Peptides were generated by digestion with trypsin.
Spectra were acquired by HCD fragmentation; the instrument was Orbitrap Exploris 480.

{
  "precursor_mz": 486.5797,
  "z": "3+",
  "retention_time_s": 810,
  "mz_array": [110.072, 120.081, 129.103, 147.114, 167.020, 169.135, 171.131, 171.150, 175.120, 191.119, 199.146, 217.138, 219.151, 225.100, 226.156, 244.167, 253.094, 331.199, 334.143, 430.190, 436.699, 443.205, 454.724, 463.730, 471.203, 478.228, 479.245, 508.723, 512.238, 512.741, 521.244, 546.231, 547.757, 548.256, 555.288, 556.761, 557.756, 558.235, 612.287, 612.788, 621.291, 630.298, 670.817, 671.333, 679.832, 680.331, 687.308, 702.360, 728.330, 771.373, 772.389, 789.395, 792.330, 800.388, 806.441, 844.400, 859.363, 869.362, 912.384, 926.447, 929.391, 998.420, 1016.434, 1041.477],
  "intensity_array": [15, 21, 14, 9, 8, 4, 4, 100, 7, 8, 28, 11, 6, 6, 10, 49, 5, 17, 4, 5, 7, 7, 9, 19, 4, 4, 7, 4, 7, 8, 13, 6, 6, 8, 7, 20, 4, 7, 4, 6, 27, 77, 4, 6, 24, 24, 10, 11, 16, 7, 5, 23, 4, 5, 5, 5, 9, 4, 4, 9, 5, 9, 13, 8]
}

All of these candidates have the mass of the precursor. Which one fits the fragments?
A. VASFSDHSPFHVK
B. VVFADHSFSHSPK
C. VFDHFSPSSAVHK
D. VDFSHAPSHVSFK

(B)
b and y ions that find a matching peak: 2 for A, 14 for B, 2 for C and 2 for D.

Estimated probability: 99%
Annotation: H immonium = 110.07; F immonium = 120.08; y1-H2O = 129.10; y1 = 147.11; a2 = 171.15; b2 = 199.15; int. HS = 225.10; y2-H2O = 226.16; y2 = 244.17; int. DH = 253.09; y3 = 331.20; int. FAD = 334.14; y8-H2O++ = 454.72; y8++ = 463.73; int. FADH = 471.20; y9-H2O++ = 512.24; y9-H2O++ isotope = 512.74; y9++ = 521.24; y10-H2O++ = 547.76; y10-H2O++ isotope = 548.26; y5 = 555.29; y10++ = 556.76; y11-H2O++ = 621.29; y11++ = 630.30; y12++ = 679.83; y12++ isotope = 680.33; y6 = 702.36; y7 = 789.40; y8 = 926.45; y9 = 1041.48